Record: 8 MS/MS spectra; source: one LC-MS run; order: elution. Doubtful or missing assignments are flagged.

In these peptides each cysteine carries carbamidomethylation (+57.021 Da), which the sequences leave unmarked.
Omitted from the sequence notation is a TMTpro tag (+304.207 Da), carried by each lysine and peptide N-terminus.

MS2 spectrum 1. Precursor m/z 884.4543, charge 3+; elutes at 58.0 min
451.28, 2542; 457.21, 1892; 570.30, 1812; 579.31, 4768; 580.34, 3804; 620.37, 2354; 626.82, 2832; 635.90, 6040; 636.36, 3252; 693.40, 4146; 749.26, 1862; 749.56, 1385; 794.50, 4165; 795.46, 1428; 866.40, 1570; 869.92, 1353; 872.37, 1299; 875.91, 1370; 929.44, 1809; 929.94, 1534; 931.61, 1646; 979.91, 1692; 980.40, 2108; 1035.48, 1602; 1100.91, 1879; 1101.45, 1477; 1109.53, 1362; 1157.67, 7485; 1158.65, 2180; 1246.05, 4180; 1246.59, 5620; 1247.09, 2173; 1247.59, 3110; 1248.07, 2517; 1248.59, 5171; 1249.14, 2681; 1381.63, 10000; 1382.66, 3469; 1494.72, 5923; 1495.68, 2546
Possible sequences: {"ESVEQGTCADLPEHTLEK": 0.99}
Molecular formula: C100[13C]14H185N25[15N]4O40S
Protein match: Putative serine/threonine protein kinase (KY5_3665, A0A291QB31)
Protein positions: 462-479
Species: Streptomyces formicae
Measured neutral mass: 2650.341 Da
Stretches of unproven order: S2-V3, Q5-T7, C8-D10, P12-E13
Peak annotations: 451.28 y1+, 580.34 y2+, 794.50 y4+, 931.61 y5+, 1157.67 y7+, 579.31 y7++, 635.90 y8++, 1109.53 y17++, 620.37 b3+, 749.26 b4+, 1035.48 b7+, 1381.63 b10+, 1494.72 b11+, 929.44 b14++, 980.40 b15++, 1248.59 b9-H2O+, 693.40 y3+ or y9++, 795.46 y4+ iso1, 1158.65 y7+ iso1, 1382.66 b10+ iso1, 1495.68 b11+ iso1

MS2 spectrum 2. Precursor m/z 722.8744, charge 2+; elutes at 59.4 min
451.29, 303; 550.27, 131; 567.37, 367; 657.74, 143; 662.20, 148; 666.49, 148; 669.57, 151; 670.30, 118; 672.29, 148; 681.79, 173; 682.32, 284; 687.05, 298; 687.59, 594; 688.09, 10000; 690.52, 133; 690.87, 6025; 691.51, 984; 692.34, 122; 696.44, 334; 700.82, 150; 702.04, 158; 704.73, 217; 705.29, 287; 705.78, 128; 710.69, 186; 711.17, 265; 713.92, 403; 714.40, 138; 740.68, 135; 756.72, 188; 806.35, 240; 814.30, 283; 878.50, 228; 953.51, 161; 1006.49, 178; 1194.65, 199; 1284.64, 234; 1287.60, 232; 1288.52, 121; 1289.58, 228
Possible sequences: {"FDGTVEVAM(+15.99)R": 0.60}
Measured neutral mass: 1443.734 Da
Peak annotations: 878.50 y8+, 567.37 b2+, 806.35 b5-H2O+, 713.92 precursor-H2O++

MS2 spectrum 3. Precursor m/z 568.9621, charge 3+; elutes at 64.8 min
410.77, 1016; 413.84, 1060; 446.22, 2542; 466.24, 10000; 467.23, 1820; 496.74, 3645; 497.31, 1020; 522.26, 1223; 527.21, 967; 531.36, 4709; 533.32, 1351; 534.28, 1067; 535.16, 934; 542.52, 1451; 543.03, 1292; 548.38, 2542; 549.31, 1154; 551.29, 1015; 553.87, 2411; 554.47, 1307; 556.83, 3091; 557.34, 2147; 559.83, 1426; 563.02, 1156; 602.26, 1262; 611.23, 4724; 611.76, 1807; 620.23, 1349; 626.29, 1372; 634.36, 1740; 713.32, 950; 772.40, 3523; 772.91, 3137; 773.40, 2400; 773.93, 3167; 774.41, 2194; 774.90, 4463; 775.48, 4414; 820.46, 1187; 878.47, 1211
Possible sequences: {"SLEWATSCPPPR": 0.90}
Molecular formula: C69[13C]7H118N18[15N]2O22S
Measured neutral mass: 1703.864 Da
Stretches of unproven order: S1-E3, A5-T6, P9-R12
Peak annotations: 466.24 y4+, 626.29 y5+, 713.32 y6+, 634.36 b3+, 820.46 b4+, 496.74 b6++, 620.23 b8++, 531.36 b7-H2O++, 611.23 b8-H2O++, 563.02 precursor-H2O+++, 467.23 y4+ iso1

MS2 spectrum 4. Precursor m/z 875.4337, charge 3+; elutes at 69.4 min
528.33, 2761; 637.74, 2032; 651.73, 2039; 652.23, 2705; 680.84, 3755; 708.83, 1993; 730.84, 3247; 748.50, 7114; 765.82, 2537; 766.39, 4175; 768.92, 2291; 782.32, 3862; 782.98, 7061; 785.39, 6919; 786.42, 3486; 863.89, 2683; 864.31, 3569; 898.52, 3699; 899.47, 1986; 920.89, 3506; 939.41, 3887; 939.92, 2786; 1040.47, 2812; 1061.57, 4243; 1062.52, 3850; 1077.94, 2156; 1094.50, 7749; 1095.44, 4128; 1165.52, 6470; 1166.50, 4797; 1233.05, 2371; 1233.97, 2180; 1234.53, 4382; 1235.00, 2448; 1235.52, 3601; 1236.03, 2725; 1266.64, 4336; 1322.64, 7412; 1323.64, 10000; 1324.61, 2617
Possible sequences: {"QVTDACDAHGGFYLGSIGGPAAR": 0.90}
Molecular formula: C107[13C]7H175N31[15N]2O36S
Protein match: Fumarate hydratase class I (KY5_5170c, A0A291QF56)
Protein positions: 469-491
Species: Streptomyces formicae
Measured neutral mass: 2623.279 Da
Stretches of unproven order: Q1-D4, A5-D7, G15-I17, G19-R23
Peak annotations: 528.33 y6+, 785.39 y9+, 898.52 y10+, 1061.57 y11+, 1322.64 y14+, 730.84 y15++, 766.39 y16++, 939.41 y19++, 748.50 b4+, 1094.50 b7+, 1165.52 b8+, 651.73 b9++, 708.83 b11++, 782.32 b12++, 864.31 b13++, 920.89 b14++, 1077.94 b18++, 939.92 b15-H2O++, 1040.47 b17-NH3++ or b17-H2O++, 786.42 y9+ iso1, 899.47 y10+ iso1, 1095.44 b7+ iso1, 1166.50 b8+ iso1

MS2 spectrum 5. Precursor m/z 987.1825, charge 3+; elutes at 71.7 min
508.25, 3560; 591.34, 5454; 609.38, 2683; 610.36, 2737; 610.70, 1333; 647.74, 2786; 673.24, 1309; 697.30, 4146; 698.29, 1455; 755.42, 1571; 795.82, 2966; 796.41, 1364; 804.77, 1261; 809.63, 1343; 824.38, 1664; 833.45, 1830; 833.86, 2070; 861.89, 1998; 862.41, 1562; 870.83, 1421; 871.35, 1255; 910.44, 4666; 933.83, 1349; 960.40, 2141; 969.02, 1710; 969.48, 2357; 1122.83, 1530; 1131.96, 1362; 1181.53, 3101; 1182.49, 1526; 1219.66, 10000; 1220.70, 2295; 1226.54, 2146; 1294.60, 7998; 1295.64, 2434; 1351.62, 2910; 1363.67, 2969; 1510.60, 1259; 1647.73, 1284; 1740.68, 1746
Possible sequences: {"YTQPCQVIGGTSGSPVIDDATGK": 0.99}
Molecular formula: C115[13C]14H209N29[15N]4O43S
Protein match: Serine protease (KY5_7358c, A0A291QLI5)
Protein positions: 207-229
Species: Streptomyces formicae
Measured neutral mass: 2958.526 Da
Stretches of unproven order: Y1-Q3, P4-V7, G10-T11, G13-S14, P15-V16, D18-A20, G22-K23
Peak annotations: 508.25 y2+, 609.38 y3+, 910.44 y6+, 1219.66 y9+, 610.36 y9++, 1363.67 y11+, 804.77 y14++, 833.86 y15++, 697.30 b3+, 1181.53 b7+, 1294.60 b8+, 647.74 b8++, 1351.62 b9+, 755.42 b11++, 1740.68 b14+, 870.83 b14++, 969.48 b16++, 1226.54 b21++, 795.82 y14-H2O++, 824.38 y15-H2O++, 861.89 b14-H2O++, 591.34 y3-H2O+ or b7++, 960.40 b16-H2O++ or b16-NH3++, 1131.96 y20++ or b19-H2O++, 698.29 b3+ iso1, 1182.49 b7+ iso1, 1220.70 y9+ iso1, 1295.64 b8+ iso1

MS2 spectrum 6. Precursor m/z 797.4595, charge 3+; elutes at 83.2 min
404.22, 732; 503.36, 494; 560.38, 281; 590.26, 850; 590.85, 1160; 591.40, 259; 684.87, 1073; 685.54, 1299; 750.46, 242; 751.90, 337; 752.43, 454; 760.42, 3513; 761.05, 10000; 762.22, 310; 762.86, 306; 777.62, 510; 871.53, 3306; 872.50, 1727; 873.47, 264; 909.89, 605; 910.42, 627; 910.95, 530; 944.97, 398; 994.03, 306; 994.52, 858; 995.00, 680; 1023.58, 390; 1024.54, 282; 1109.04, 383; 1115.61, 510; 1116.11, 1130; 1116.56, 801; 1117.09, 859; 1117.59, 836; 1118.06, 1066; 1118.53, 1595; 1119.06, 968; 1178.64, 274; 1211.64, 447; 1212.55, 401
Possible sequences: {"VVGPVDAPGDRPLALFLHGR": 0.90}
Molecular formula: C103[13C]7H177N29[15N]2O28
Protein match: Putative secreted protein (KY5_0310c, A0A291Q1F6)
Protein positions: 188-207
Species: Streptomyces formicae
Measured neutral mass: 2389.357 Da
Stretches of unproven order: P4-D6, A7-D10, P12-R20
Peak annotations: 1023.58 y9+, 590.85 y10++, 760.42 y14++, 994.52 y19++, 404.22 b1+, 503.36 b2+, 560.38 b3+, 871.53 b6+, 1211.64 b10+, 684.87 b11++, 872.50 b6+ iso1, 1024.54 y9+ iso1, 1212.55 b10+ iso1

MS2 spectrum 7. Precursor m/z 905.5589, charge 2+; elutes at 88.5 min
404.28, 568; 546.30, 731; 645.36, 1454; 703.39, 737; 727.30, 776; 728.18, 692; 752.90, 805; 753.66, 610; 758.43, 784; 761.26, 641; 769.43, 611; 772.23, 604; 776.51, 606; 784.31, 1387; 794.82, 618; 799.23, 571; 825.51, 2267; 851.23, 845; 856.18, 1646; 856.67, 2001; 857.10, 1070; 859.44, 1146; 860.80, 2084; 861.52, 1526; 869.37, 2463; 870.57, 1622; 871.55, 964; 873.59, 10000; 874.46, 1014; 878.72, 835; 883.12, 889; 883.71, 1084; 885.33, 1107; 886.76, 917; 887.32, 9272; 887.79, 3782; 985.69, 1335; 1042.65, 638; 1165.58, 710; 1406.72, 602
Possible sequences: {"VAAVGALVGAVM(+15.99)K": 0.90}
Molecular formula: C69[13C]14H146N16[15N]4O21S
Protein match: Aspartyl/glutamyl-tRNA(Asn/Gln) amidotransferase subunit B (gatB, A0A291QGN3)
Protein positions: 468-480
Species: Streptomyces formicae
Measured neutral mass: 1809.103 Da
Stretches of unproven order: G5-L7, A10-K13
Peak annotations: 825.51 y5+, 1165.58 y9+, 1406.72 y12+, 404.28 b1+, 546.30 b3+, 645.36 b4+, 886.76 b7+, 985.69 b8+, 1042.65 b9+

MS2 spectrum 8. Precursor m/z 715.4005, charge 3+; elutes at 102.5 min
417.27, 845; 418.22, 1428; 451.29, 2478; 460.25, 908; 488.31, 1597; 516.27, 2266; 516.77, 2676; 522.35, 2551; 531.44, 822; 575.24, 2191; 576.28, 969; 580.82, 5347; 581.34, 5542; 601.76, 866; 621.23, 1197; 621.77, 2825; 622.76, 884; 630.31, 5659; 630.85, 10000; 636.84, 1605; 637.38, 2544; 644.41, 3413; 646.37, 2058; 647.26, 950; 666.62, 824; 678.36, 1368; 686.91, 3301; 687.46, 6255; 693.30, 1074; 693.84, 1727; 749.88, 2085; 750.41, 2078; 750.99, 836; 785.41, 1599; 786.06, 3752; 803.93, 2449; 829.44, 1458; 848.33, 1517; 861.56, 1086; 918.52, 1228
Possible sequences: {"ELGNGPTDLALLASALER": 0.90}
Molecular formula: C87[13C]7H159N23[15N]2O31
Protein match: FHA domain-containing protein (KY5_3135, A0A291Q9K2)
Protein positions: 1124-1141
Species: Streptomyces formicae
Measured neutral mass: 2143.180 Da
Stretches of unproven order: E1-L11, L16-R18
Peak annotations: 417.27 y3+, 488.31 y4+, 575.24 y5+, 646.37 y6+, 693.30 b11++, 749.88 b12++, 785.41 b13++, 636.84 y12++ or b10++, 576.28 y5+ iso1, 647.26 y6+ iso1

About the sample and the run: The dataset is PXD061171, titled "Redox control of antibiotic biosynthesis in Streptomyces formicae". Taxonomy: Streptomyces formicae. Recorded for this sample: material: whole-cell biomass; medium: SFM agar; time: 5 days growth. Proteolysis was carried out with trypsin. Instrument: Orbitrap Eclipse, CID. MS2 resolution: low (0.5 m/z tolerance).